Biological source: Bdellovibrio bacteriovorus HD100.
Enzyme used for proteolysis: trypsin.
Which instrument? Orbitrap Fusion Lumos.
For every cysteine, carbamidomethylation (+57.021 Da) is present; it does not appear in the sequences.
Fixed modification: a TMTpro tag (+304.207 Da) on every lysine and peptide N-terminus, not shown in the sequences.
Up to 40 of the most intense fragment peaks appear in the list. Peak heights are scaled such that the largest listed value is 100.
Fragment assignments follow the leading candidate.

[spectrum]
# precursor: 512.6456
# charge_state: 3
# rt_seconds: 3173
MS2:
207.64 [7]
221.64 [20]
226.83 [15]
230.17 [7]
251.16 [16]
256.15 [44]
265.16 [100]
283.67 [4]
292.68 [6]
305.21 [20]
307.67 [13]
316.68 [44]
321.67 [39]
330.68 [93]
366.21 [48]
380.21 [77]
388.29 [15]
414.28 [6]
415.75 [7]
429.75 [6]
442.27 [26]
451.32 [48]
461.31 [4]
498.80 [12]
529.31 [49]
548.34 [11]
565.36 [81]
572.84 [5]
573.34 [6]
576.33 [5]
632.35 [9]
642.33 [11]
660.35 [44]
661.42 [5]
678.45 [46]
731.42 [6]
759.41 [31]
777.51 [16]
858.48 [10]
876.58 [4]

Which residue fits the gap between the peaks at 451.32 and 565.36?
The interval measures 114.04 and matches asparagine (N), residue mass 114.04.

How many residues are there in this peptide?
A total of 8 residues.

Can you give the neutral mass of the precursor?
M = (m/z − 1.00728) × 3 = 1534.915 Da.

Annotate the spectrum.
mz,ion
451.32,y1 +K
565.36,y2 +N
678.45,y3 +L
777.51,y4 +V
876.58,y5 +V
442.27,b1 +H
221.64,b1^2
529.31,b2 +S
265.16,b2^2
660.35,b3 +M
330.68,b3^2
759.41,b4 +V
380.21,b4^2
858.48,b5 +V
429.75,b5^2
548.34,y2-17
661.42,y3-17
256.15,b2-18^2
642.33,b3-18
321.67,b3-18^2
414.28,a1
632.35,a3
731.42,a4
305.21,tag ion

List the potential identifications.
HSMVVLNK
Confidence in the match: 0.99